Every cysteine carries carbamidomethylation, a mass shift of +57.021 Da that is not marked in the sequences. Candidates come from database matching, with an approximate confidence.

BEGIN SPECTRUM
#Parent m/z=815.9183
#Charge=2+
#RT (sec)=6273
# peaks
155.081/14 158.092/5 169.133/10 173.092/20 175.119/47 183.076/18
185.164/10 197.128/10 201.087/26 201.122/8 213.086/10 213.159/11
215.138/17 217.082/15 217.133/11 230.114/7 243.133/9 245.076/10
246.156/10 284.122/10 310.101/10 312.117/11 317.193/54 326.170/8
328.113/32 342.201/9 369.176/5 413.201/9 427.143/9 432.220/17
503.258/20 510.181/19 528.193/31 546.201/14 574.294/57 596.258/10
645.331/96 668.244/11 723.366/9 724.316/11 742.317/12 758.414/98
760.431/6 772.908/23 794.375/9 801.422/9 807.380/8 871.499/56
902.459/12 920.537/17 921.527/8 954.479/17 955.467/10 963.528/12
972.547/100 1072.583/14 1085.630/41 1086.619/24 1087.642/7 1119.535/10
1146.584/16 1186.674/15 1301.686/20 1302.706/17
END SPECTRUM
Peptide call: EAEDTLTLLAAADAAR [99%]
Explained intensity: 62%
Bonds covered: 13 of 15
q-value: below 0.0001
From protein: OmpA domain protein (SPO3171, Q5LNN2)
Protein positions: 257-272
Species: Ruegeria pomeroyi
Order not fixed by the main ion series: E1-A2, E3-D4
Peak annotations:
y1-NH3 158.092
a2 173.092
y1 175.119
b2-H2O 183.076
int(TL-H2O) 197.128
b2 201.087
int(TL) 215.138
int(DT) 217.082
int(ED) 245.076
y2 246.156
b3-H2O 312.117
y3 317.193
b4-H2O 427.143
y4 432.220
y5 503.258
b5-H2O 528.193
b5 546.201
y6 574.294
y7 645.331
y8 758.414
y9 871.499
y10 972.547
y11 1085.630
y12 1186.674

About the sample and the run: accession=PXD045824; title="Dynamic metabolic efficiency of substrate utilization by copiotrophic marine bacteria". The study covers Alteromonas macleodii and Ruegeria pomeroyi DSS-3. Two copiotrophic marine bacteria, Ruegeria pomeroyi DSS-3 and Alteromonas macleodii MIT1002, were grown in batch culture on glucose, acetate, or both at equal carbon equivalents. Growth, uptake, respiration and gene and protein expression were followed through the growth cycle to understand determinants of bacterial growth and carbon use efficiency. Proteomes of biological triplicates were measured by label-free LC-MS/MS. Recorded for this sample: strain: DSS-3; material: cells; medium: acetate. Proteolysis was carried out with trypsin. Instrument = Orbitrap Fusion.